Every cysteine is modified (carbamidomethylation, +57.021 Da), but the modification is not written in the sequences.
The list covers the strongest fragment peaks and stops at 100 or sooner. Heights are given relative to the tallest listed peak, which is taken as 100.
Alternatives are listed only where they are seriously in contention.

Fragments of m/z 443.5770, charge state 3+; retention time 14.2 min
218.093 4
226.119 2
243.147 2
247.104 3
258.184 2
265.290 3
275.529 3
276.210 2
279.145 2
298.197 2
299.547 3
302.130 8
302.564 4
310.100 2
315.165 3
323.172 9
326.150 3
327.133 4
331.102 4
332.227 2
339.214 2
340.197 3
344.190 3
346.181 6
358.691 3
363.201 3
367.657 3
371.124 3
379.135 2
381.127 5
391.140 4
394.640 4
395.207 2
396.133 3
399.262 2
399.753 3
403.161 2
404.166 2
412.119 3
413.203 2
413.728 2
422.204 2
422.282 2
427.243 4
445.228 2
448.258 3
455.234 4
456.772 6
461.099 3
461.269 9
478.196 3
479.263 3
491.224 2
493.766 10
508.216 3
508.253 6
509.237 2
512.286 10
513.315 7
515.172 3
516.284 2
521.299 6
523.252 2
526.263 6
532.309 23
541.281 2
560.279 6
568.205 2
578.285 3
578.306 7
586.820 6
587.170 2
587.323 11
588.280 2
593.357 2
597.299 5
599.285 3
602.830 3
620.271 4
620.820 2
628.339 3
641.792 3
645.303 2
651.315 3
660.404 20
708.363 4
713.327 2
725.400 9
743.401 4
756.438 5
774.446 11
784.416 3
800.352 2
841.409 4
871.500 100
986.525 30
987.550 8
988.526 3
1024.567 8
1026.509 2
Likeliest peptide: GVSVDPNKAEGKK (confidence 0.99)
PTMs: none
Chemical formula: C56H97N17O20
Theoretical neutral mass: 1327.7096 Da
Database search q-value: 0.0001
Species: Caulobacter vibrioides
Order not shown by the fragments: G1-V2, S3-V4, G11-K13
Peak identities:
mz,ion
226.12,b3-H2O+
243.15,internal-NK
258.18,y2-NH3+
315.17,internal-EGK
332.23,y3+
340.20,internal-PNK
427.24,y8-H2O++
461.27,y4+
493.77,y9++
532.31,y5+
578.31,y11-NH3++
586.82,y11++
597.30,internal-PNKAEG
651.32,b7-H2O+
660.40,y6+
756.44,y7-H2O+
774.45,y7+
871.50,y8+
986.53,y9+

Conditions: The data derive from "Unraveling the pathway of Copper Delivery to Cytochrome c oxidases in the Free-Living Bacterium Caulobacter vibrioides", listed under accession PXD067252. Sample from Caulobacter vibrioides NA1000. Sample details: strain: NA1000; material: whole cells. Proteins were cut into peptides with trypsin. MS used: timsTOF Pro.